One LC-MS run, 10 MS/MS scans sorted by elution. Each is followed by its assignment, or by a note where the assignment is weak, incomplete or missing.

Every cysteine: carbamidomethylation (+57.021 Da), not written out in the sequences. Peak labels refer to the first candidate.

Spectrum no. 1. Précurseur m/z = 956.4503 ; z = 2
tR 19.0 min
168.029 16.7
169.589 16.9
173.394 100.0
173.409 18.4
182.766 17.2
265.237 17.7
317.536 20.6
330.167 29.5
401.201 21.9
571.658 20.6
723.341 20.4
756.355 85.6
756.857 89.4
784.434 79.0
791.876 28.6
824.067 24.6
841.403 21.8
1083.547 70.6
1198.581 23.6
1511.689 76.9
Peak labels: y7 = 784.43, y10 = 1083.55, y11 = 1198.58, y14 = 1511.69, y14^2 = 756.36, y15^2 = 791.88, y16^2 = 841.40, b3 = 330.17, b4 = 401.20, y14^2 iso1 = 756.86
Peptide call: TEVAPTDDPSDPEGTKPR
ID confidence: 90%
Molecular formula: C79H126N22O33 | Theoretical neutral mass: 1910.8858 Da | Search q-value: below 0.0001

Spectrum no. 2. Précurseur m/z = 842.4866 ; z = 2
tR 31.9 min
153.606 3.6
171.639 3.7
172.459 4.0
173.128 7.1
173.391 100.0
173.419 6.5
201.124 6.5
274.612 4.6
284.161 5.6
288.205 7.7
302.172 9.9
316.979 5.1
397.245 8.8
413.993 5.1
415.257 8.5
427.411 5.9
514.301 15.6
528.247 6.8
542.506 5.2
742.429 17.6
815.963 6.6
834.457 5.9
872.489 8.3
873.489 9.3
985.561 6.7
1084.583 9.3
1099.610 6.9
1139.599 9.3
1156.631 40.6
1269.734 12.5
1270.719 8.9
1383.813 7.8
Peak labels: y2 = 288.21, y4 = 514.30, y7 = 872.49, y8 = 985.56, y9 = 1099.61, y10 = 1156.63, y11 = 1269.73, y13^2 = 742.43, b2 = 201.12, b3 = 302.17, b4 = 415.26, y10-NH3 = 1139.60, b3-H2O = 284.16, b4-H2O = 397.25, a2 = 173.13
Peptide call: TVTLIGNLTKEPELR
ID confidence: 99%
Molecular formula: C74H130N20O24 | Theoretical neutral mass: 1682.9567 Da | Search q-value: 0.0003

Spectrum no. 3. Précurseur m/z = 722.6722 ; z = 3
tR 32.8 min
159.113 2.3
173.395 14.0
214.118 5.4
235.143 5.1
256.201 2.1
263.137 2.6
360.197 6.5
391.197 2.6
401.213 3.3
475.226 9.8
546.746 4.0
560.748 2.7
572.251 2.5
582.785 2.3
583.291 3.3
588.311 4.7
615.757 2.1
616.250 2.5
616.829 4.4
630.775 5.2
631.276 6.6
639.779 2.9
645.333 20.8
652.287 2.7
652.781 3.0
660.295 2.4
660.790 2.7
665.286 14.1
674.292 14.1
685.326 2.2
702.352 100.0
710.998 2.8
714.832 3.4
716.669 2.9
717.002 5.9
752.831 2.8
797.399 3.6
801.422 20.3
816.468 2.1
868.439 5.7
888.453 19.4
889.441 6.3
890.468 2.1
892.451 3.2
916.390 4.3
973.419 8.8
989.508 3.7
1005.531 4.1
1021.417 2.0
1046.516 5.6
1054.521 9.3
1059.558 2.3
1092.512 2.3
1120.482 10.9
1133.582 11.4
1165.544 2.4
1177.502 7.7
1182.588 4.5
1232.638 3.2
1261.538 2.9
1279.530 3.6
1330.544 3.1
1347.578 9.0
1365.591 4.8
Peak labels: y3 = 360.20, y4 = 475.23, y5 = 588.31, y6 = 645.33, y7 = 702.35, y8 = 801.42, y8^2 = 401.21, y9 = 888.45, y10 = 989.51, y11 = 1046.52, b5 = 572.25, b8 = 916.39, b9 = 973.42, b10 = 1120.48, b10^2 = 560.75, b11 = 1177.50, b12^2 = 639.78, b13 = 1365.59, y7-NH3 = 685.33, b12-NH3 = 1261.54, b12-H2O^2 = 630.78, b12-NH3^2 = 631.28, b13-H2O = 1347.58, b13-H2O^2 = 674.29, b15-NH3^2 = 752.83, p-H2O^3 = 716.67, p-NH3^3 = 717.00, int. VGG = 214.12
Peptide call: VN[+0.9840]GYHGTWGFGTSVGGIDANR
ID confidence: 45%
Runners-up: none of these (confidence 55%)

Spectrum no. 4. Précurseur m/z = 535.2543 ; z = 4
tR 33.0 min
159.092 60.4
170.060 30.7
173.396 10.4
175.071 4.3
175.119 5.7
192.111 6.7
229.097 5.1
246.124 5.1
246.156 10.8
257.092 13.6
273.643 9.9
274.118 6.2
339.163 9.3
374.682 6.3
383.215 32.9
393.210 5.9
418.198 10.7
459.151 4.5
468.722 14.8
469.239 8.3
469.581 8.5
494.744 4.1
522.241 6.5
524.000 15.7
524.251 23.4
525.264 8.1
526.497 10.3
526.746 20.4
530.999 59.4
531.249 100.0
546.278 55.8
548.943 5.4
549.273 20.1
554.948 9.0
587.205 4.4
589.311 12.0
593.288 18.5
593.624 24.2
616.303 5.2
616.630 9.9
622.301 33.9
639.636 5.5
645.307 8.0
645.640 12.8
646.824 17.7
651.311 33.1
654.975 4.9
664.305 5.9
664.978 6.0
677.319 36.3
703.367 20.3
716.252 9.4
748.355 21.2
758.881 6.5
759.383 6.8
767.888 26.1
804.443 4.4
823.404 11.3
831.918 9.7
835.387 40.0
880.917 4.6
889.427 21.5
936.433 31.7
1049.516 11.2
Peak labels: y1 = 175.12, y2 = 246.16, y3 = 383.22, y3^2 = 192.11, y4 = 546.28, y4^2 = 273.64, y5 = 677.32, y5^2 = 339.16, y6 = 748.36, y6^2 = 374.68, y7 = 835.39, y7^2 = 418.20, y8 = 936.43, y8^2 = 468.72, y9 = 1049.52, y9^2 = 525.26, y10^2 = 589.31, y10^3 = 393.21, y11^2 = 646.82, y12^2 = 703.37, y13^2 = 767.89, y14^2 = 831.92, y14^3 = 554.95, y15^2 = 889.43, y15^3 = 593.29, y16^3 = 622.30, y17^3 = 651.31, b2 = 274.12, y13-H2O^2 = 758.88, y14-NH3^2 = 823.40, y15-NH3^2 = 880.92, b4-NH3 = 459.15, b5-NH3 = 587.21, b6-NH3 = 716.25, a2 = 246.12, p-NH3^4 = 531.00, int. SS = 175.07, imm. W = 159.09, p-NH3^4 iso1 = 531.25, y15^3 iso1 = 593.62, y13-H2O^2 iso1 = 759.38
Peptide call: WSSN[+0.9840]QELDKLTSAMYHAR
ID confidence: 95%
Molecular formula: C92H140N26O31S | Theoretical neutral mass: 2136.9899 Da | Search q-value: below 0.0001

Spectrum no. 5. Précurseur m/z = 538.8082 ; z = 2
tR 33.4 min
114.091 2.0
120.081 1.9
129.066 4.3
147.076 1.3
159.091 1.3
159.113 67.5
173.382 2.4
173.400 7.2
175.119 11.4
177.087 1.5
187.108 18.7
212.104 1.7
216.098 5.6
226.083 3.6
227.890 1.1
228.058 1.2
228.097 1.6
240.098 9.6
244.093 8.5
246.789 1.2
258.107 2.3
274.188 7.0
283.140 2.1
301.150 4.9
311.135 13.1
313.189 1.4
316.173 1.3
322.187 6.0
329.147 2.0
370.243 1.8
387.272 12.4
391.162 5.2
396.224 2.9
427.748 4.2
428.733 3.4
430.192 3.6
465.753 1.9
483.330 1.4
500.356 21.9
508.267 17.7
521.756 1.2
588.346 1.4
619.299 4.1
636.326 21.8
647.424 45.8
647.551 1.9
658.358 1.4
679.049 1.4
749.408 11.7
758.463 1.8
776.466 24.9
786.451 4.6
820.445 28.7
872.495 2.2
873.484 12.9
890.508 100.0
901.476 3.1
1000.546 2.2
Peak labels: y1 = 175.12, y2 = 274.19, y3 = 387.27, y4 = 500.36, y5 = 647.42, y6 = 776.47, y7 = 890.51, b2 = 187.11, b3 = 301.15, b4 = 430.19, y3-NH3 = 370.24, y4-NH3 = 483.33, y6-H2O = 758.46, y7-H2O = 872.50, y7-NH3 = 873.48, b3-H2O = 283.14, a2 = 159.11, int. NE-CO = 216.10, int. NE-H2O = 226.08, int. NE = 244.09, int. NEF = 391.16, imm. F = 120.08
Peptide call: SVNEFLLVR
ID confidence: 99%
Molecular formula: C49H81N13O14 | Theoretical neutral mass: 1075.6026 Da | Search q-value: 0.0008

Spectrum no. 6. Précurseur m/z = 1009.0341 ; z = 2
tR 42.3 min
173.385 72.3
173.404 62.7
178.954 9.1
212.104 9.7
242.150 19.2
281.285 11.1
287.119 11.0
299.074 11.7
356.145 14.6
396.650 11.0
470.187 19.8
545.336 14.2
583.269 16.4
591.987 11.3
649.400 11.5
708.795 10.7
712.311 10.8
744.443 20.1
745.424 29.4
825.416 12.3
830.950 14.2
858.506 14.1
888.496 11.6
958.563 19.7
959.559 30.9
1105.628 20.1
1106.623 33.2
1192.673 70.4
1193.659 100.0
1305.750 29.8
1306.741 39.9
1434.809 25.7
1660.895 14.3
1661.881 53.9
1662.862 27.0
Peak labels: y5 = 545.34, y7 = 745.42, y8 = 858.51, y9 = 959.56, y10 = 1106.62, y11 = 1193.66, y12 = 1306.74, y13 = 1434.81, y15 = 1660.90, y15^2 = 830.95, b2 = 242.15, b5 = 583.27, int. QN[+0.9840]PE = 470.19
Peptide call: LQN[+0.9840]PEQISFTIAQ[+0.9840]GSLLR
ID confidence: 90%
Molecular formula: C89H145N23O30 | Theoretical neutral mass: 2016.0528 Da | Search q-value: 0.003

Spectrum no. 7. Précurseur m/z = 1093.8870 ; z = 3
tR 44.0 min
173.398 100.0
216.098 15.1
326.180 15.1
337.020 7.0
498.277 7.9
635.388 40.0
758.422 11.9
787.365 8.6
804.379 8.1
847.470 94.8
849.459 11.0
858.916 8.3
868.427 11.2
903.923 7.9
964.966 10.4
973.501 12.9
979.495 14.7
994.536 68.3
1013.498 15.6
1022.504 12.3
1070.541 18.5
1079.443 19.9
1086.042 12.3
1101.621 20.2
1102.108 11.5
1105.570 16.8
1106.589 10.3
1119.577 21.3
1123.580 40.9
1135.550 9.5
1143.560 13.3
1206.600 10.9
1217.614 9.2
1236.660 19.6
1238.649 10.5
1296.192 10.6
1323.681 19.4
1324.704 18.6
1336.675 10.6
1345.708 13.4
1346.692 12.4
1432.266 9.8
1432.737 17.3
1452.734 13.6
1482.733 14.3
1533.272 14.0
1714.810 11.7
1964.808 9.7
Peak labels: y3 = 326.18, y6 = 635.39, y8 = 847.47, y9 = 994.54, y10 = 1123.58, y11 = 1236.66, y12 = 1323.68, y13 = 1452.73, y22^2 = 1238.65, y24^2 = 1345.71, b2 = 216.10, b8 = 804.38, b10 = 1079.44, b16 = 1714.81, b19^2 = 1022.50, b21^2 = 1143.56, y10-H2O = 1105.57, b19-H2O^2 = 1013.50, b20-NH3^2 = 1070.54
Peptide call: NTTTGDTLCDPSKPIILESLEFPDPVIHVA
ID confidence: 90%
Molecular formula: C145H231N35O49S | Theoretical neutral mass: 3278.6381 Da | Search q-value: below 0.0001

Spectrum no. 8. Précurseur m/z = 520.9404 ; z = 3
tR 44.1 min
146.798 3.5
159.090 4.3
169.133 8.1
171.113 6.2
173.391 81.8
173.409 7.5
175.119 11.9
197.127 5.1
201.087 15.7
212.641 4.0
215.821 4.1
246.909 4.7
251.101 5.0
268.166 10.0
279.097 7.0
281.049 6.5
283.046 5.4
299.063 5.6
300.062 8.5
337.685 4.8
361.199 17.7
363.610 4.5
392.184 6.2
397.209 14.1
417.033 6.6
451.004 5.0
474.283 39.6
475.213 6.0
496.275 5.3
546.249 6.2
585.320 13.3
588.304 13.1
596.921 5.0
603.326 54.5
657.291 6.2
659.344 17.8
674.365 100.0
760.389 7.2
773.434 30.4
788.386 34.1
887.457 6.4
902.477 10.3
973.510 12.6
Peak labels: y1 = 175.12, y2 = 361.20, y3 = 474.28, y4 = 603.33, y5 = 674.37, y5^2 = 337.69, y6 = 773.43, y7 = 902.48, y8 = 973.51, y10^2 = 585.32, b2 = 279.10, b3 = 392.18, b5 = 588.30, b6 = 659.34, b7 = 788.39, b8 = 887.46, a2 = 251.10, a7 = 760.39, int. PV-CO = 169.13, int. VA = 171.11, int. PV = 197.13, int. AE = 201.09, int. PVA = 268.17, int. PVAE = 397.21, int. PVAEV = 496.28, imm. W = 159.09
Peptide call: YDIPVAEVAELWR
ID confidence: 99%
Molecular formula: C73H109N17O21 | Theoretical neutral mass: 1559.7984 Da | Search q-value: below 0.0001

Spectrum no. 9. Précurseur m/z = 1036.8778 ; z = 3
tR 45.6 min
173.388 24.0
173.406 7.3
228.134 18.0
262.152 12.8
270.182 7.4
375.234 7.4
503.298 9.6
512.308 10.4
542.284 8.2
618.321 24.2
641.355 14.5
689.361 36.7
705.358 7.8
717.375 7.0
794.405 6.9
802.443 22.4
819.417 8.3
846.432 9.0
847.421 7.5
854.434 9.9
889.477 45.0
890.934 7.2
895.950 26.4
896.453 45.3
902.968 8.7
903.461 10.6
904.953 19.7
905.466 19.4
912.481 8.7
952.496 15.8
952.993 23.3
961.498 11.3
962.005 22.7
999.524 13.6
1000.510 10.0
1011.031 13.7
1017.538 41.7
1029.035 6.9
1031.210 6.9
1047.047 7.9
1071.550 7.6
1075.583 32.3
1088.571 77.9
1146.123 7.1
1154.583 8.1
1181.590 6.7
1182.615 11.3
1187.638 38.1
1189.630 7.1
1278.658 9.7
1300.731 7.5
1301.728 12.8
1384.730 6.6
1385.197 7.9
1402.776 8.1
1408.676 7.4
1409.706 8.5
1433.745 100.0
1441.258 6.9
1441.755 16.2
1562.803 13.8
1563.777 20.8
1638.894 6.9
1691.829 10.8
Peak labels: y2 = 262.15, y3 = 375.23, y4 = 503.30, y5 = 618.32, y6 = 689.36, y7 = 802.44, y8 = 889.48, y9 = 1017.54, y10 = 1088.57, y11 = 1187.64, y12 = 1300.73, y25^2 = 1384.73, y26^2 = 1441.26, b2 = 228.13, b10 = 1182.62, b15^2 = 854.43, b16^2 = 904.95, b17^2 = 961.50, b18^2 = 1011.03, y9-H2O = 999.52, y9-NH3 = 1000.51, y10-NH3 = 1071.55, b16-H2O^2 = 895.95, b16-NH3^2 = 896.45, b17-H2O^2 = 952.50, b17-NH3^2 = 952.99, p-NH3^3 = 1031.21, b17^2 iso1 = 962.01, y26^2 iso1 = 1441.76
Peptide call: VQLNVEEVRN[+0.9840]PELDATLVAQSIADQISR
ID confidence: 55%
Runners-up: VQLN[+0.9840]VEEVRNPELDATLVAQSIADQISR (confidence 35%)

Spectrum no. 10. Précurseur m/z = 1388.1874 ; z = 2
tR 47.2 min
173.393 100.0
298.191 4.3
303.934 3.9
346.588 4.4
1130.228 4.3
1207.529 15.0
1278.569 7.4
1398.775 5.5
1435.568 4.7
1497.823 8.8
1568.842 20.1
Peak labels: y12 = 1207.53, y13 = 1278.57, b12 = 1398.78, b13 = 1497.82, b14 = 1568.84
Peptide call: LTTDLLDRIDEIVAPGQTIGDDGNAY
ID confidence: 60%
Runners-up: none of these (confidence 40%)

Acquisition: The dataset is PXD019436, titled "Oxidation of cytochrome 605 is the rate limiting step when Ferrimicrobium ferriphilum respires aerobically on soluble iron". Material from Ferrimicrobium acidiphilum DSM 19497 was analysed. The sample: run type: fraction series; strain: DSM 19497; material: cells; fraction: basic reverse phase fraction 11. The proteins were cleaved with trypsin. Acquisition: HCD on Orbitrap Fusion.